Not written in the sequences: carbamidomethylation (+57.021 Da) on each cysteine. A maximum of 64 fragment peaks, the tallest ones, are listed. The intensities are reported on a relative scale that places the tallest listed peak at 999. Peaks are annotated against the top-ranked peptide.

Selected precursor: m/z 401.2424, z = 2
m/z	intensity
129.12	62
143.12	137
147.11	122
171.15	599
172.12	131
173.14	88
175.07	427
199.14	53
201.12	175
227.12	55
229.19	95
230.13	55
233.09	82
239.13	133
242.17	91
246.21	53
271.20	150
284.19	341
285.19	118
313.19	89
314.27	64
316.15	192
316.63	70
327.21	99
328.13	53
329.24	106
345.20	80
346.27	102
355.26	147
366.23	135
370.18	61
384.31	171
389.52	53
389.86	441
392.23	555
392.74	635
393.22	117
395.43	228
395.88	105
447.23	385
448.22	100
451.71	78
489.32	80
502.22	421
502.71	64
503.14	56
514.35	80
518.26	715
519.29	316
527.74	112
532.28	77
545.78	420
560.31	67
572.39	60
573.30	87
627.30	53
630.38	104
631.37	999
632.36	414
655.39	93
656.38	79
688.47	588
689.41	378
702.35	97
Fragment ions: 129.12 = y(1)-H2O, 143.12 = a(2), 147.11 = y(1), 171.15 = b(2), 284.19 = b(3), 316.15 = y(6)++, 327.21 = a(4), 346.27 = y(3), 355.26 = b(4), 392.23 = p-H2O++, 447.23 = y(4), 448.22 = y(4) isotope, 518.26 = y(5), 519.29 = y(5) isotope, 631.37 = y(6), 632.36 = y(6) isotope, 655.39 = b(7), 688.47 = y(7)
Peptide: IGLATAQK
Confidence: 99%
Molecular formula: C35H64N10O11 | Monoisotopic mass: 800.4756 Da | Precursor mass error: -6.7 ppm | Explained intensity: 48% | Source protein: Elongation factor Ts, mitochondrial (AB1Y20_003886, A0AB34J8J9) | Location: 81-88 | Species: Prymnesium parvum

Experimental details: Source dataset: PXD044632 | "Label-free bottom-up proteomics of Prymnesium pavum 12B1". Sample source (organism): Prymnesium parvum. Sample details: strain: 12B1; material: lyophilized cell pellet; extract: tryptic peptides (urea/SDS lysate). The proteins had been digested by trypsin. Acquisition details: instrument Orbitrap Fusion, fragmentation CID. Expect fragment mass errors of up to 0.5 m/z.